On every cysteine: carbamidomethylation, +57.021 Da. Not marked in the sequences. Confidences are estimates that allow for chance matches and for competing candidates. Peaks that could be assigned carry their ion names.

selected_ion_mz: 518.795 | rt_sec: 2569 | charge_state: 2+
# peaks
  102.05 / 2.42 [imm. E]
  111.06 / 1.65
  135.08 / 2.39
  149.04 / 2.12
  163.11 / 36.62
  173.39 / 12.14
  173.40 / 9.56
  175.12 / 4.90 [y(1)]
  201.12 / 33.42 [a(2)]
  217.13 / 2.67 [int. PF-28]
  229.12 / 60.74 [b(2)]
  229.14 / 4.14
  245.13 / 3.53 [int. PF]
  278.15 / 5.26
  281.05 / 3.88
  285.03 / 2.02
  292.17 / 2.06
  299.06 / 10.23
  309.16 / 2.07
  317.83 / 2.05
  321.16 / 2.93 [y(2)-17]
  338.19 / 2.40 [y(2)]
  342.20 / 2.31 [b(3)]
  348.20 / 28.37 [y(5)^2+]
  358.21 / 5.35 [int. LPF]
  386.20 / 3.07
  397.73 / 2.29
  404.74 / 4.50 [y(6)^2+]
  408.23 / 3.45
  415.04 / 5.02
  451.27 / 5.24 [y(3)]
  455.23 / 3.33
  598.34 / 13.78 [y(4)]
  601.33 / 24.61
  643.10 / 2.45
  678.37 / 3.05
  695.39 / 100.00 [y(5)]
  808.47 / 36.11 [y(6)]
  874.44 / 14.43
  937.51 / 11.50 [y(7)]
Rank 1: VELPFLYR
Est. probability: 99%
Not ruled out: none in contention
PTMs: none
Elemental formula: C51H77N11O12
Theoretical neutral mass: 1035.5753 Da
Share of listed intensity explained: 67%
From protein: AAA ATPase forming ring-shaped complexes (mpa, A0A0D8FXC0)
Location: 243-250
Species: Ferrimicrobium acidiphilum
Measured neutral mass: 1035.575 Da
Peptide ends: one end was not made by the enzyme

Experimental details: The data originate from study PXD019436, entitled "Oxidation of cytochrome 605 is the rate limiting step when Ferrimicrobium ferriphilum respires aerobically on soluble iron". Source organism: Ferrimicrobium acidiphilum DSM 19497. Experimental condition: run type: fraction series; strain: DSM 19497; material: cells; fraction: basic reverse phase fraction 02. Proteolysis: trypsin. Instrument and fragmentation method: Orbitrap Fusion, HCD.